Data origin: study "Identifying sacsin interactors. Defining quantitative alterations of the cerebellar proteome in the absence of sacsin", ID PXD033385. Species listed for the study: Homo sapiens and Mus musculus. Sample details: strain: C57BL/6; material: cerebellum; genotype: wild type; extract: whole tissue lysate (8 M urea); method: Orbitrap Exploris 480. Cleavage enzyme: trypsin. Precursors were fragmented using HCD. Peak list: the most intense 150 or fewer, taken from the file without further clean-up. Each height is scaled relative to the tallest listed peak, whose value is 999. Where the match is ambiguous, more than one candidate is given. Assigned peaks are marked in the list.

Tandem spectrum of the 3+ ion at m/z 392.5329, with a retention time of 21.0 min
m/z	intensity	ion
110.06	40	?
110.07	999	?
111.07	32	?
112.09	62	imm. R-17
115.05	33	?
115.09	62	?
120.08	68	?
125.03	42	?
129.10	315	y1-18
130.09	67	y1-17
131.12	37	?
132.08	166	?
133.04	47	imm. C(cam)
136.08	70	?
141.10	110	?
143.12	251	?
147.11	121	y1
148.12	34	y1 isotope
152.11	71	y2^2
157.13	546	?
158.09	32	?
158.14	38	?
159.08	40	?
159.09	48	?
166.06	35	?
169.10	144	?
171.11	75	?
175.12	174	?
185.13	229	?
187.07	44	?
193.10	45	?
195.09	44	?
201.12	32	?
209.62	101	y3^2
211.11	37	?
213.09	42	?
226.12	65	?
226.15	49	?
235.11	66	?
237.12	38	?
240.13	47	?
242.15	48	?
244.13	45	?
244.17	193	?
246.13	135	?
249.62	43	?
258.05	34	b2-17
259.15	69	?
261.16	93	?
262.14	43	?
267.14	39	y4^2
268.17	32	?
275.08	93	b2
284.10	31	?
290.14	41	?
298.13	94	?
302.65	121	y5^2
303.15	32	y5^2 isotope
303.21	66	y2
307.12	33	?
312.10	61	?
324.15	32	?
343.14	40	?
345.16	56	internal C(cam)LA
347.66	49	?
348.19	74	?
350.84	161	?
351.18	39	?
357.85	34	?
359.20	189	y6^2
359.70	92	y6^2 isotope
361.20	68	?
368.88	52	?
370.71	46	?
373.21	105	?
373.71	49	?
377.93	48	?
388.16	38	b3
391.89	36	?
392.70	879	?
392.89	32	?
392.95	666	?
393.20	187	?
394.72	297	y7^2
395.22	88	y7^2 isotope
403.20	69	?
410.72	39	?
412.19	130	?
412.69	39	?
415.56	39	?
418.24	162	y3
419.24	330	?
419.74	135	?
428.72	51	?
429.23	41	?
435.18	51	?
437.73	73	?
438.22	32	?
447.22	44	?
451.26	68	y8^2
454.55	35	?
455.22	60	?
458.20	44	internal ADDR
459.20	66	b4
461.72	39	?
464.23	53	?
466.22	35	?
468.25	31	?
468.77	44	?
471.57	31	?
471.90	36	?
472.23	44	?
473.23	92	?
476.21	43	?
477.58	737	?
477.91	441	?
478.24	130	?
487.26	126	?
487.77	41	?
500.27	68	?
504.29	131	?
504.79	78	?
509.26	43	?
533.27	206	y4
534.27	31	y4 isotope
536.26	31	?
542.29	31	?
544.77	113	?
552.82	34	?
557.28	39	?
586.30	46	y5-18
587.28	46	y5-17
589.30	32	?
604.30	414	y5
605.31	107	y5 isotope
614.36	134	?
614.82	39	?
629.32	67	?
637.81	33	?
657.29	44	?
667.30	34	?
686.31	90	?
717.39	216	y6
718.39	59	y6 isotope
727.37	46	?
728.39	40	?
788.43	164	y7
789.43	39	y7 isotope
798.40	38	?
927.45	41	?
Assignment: NC(cam)LALADDRK
P(correct): 0.99
Lower-ranked matches: none
Modified residues: carbamidomethylation on C2 | Chemical formula: C47H82N16O17S | Calculated mass: 1174.5765 Da | Intensity explained: 24% | Backbone bonds with an ion: 8 of 9 | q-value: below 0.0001 | Neutral mass: 1174.577 Da | Residues whose order the peaks leave open: N1-C2